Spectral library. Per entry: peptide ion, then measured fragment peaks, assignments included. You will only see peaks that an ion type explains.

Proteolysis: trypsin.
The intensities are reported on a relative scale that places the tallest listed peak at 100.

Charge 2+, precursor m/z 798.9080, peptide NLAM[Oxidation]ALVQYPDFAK
120.080	15	imm(F)
129.102	100	y_1-H2O
147.113	8	y_1
200.139	19	a_2
228.134	19	b_2
290.117	5	internal-AM[Oxidation]A
299.173	11	b_3
577.298	27	y_5
630.323	6	b_6
722.344	6	y_6-H2O
740.360	14	y_6
868.422	14	y_7
967.491	19	y_8
1080.570	12	y_9
1151.609	14	y_10
P(correct): 99%

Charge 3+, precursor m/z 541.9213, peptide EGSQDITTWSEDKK
102.055	29	a_1
159.090	85	imm(W)
255.107	19	internal-GSQ-H2O
273.118	15	internal-GSQ
275.205	41	y_2
331.124	12	internal-SQD
384.148	9	b_4-H2O
390.235	14	y_3
438.213	6	y_7-H2O++
499.177	32	b_5-H2O
519.271	18	y_4
588.298	9	y_5-H2O
606.310	100	y_5
774.376	6	y_6-H2O
775.369	5	y_6-NH3
792.389	81	y_6
893.437	79	y_7
994.485	91	y_8
1107.566	12	y_9
1204.586	6	y_10-H2O
1222.592	24	y_10
1333.631	35	y_11-NH3
1350.645	10	y_11
P(correct): 99%